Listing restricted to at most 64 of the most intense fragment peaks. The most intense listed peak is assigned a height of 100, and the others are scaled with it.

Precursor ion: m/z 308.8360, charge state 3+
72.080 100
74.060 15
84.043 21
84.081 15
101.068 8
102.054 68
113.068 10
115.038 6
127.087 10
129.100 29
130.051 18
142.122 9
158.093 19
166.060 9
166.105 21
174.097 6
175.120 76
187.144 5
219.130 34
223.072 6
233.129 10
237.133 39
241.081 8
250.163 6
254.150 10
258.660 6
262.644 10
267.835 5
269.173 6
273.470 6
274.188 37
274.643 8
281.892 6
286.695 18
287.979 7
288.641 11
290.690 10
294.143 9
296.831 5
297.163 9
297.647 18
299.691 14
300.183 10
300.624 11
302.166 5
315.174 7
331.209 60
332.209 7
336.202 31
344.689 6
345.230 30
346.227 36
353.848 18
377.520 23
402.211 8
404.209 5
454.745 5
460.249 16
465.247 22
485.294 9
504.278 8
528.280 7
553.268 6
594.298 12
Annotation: 175.120: y1 +R, 274.188: y2 +V, 331.209: y3 +G, 460.249: y4 +E, 344.689: y6^2+ +VE, 237.133: b2 +VH, 336.202: b3 +V, 465.247: b4 +E, 233.129: b4^2+, 594.298: b5 +E, 297.647: b5^2+, 158.093: y1-NH3, 404.209: y7-H2O^2+, 288.641: b5-H2O^2+, 72.080: imm V, 84.043: imm E-H2O, 102.054: imm E
Interpretation: VHVEEGVR
Confidence: confident, 98%
Other candidates: none in contention
PTMs: none | Chemical formula: C39H65N13O13 | Calculated monoisotopic mass: 923.4825 Da | Explained intensity: 51% | Bond coverage: 6 of 7 | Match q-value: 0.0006 | Precursor neutral mass: 923.486 Da

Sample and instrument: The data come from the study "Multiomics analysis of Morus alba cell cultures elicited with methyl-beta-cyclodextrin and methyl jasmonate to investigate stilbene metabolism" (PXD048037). Organism: Morus alba. Sample conditions: material: suspension culture cells; extract: total protein, phenol extraction, tryptic digest. Peptides were produced with trypsin as the protease. Mass spectrometer 6550 iFunnel Q-TOF LC/MS, fragmentation CID.